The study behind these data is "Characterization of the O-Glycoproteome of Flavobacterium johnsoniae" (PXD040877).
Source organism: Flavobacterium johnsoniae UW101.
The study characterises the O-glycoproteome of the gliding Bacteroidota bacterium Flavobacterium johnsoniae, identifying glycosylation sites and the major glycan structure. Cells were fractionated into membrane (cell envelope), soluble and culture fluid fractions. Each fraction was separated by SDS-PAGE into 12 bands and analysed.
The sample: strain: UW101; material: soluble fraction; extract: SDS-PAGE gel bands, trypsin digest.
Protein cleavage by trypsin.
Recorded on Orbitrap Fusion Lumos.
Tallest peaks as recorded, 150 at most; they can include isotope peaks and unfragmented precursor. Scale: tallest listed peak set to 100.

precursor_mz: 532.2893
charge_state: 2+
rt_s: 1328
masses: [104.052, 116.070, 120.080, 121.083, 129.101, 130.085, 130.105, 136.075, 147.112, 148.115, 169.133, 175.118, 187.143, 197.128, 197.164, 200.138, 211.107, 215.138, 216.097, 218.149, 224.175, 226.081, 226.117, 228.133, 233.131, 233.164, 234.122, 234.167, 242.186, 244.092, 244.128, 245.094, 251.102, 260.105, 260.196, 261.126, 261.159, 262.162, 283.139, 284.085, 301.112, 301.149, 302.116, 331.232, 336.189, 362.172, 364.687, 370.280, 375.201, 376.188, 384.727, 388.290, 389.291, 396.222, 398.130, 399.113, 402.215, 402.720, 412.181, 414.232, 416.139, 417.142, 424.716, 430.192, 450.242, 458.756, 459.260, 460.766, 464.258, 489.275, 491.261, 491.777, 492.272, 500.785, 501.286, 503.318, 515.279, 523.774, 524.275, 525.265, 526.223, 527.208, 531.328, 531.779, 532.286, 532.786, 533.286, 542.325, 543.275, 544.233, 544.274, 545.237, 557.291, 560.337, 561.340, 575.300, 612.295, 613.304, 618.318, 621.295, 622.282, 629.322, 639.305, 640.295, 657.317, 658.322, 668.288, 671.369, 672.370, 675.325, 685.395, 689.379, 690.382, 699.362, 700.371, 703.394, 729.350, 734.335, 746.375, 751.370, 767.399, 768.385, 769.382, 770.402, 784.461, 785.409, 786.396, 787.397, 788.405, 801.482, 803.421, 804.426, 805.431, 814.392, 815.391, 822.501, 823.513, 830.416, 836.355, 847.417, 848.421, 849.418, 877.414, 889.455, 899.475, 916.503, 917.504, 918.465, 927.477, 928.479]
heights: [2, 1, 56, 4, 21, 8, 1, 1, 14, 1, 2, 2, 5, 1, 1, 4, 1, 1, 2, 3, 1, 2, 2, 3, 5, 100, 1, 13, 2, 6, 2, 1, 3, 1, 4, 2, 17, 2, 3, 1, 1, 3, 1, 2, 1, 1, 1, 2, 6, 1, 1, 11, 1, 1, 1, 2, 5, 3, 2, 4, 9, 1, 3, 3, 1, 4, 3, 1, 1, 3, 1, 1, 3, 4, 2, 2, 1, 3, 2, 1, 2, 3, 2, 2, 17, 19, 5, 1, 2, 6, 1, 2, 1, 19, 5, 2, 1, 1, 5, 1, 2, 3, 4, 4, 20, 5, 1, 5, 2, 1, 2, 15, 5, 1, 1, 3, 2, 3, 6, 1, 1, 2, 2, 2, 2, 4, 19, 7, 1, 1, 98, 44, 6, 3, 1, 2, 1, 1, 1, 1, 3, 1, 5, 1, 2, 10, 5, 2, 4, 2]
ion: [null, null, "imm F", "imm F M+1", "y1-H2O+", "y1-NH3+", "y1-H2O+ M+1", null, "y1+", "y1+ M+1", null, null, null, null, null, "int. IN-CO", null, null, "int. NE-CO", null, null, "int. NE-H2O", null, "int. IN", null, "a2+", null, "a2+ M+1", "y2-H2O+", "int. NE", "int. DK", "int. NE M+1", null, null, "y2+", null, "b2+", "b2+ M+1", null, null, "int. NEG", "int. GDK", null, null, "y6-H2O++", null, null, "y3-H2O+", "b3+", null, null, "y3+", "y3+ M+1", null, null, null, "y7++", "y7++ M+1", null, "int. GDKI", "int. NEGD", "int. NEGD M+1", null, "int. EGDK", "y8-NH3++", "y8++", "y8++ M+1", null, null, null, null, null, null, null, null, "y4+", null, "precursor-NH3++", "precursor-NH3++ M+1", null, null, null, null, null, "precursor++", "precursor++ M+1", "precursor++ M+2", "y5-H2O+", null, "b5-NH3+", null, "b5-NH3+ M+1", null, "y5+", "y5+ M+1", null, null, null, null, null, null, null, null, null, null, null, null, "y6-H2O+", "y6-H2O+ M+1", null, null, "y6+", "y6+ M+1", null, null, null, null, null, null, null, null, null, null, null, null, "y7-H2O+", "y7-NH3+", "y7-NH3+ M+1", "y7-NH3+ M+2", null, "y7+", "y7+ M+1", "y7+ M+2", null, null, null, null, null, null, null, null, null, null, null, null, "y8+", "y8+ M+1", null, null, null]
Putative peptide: FINEGDKIK
Assignment confidence: 99%
Could also be: nothing close
Modified residues: none | Molecular formula: C48H78N12O15 | Matched intensity: 76% | Backbone bonds with an ion: 8 of 8 | Source protein: Elongation factor P (efp, A5FFT9) | Residues: 166-174 | Species: Flavobacterium johnsoniae | Precursor neutral mass: 1062.564 Da | Cleavage: one end was not made by the enzyme | Order not shown by the fragments: none